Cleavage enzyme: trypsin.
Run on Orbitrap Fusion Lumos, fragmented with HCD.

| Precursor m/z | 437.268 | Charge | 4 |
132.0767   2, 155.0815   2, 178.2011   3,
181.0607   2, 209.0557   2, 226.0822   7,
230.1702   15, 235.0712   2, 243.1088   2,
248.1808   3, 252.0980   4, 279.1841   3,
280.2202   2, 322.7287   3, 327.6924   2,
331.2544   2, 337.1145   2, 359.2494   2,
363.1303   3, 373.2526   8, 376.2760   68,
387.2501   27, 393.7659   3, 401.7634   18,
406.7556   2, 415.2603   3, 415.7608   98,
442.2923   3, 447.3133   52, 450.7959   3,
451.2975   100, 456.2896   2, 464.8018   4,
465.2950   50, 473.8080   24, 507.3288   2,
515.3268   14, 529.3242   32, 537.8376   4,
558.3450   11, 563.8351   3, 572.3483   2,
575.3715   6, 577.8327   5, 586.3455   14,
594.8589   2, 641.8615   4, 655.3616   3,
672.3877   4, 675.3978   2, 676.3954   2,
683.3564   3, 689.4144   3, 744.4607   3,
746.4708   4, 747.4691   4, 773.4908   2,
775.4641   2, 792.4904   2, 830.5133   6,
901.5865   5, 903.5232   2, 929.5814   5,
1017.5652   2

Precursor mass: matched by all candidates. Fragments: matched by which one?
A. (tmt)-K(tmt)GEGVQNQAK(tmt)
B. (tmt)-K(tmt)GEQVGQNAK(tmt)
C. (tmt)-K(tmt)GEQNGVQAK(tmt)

(tmt)-K(tmt)GEGVQNQAK(tmt), candidate A.

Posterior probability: 99%
Fragment ions: {"tag ion": 230.17, "int(QN)": 243.11, "b2^2+": 322.73, "y1-NH3": 359.25, "y1": 376.28, "b3^2+": 387.25, "b4-H2O^2+": 406.76, "b4^2+": 415.76, "y2": 447.31, "b5-H2O^2+": 456.29, "b5^2+": 465.30, "b6^2+": 529.32, "y3-NH3": 558.35, "y3": 575.37, "b7-NH3^2+": 577.83, "b7^2+": 586.35, "b8-NH3^2+": 641.86, "y4-NH3": 672.39, "y4": 689.41, "b3": 773.49, "b4": 830.51, "a5": 901.59, "b5": 929.58}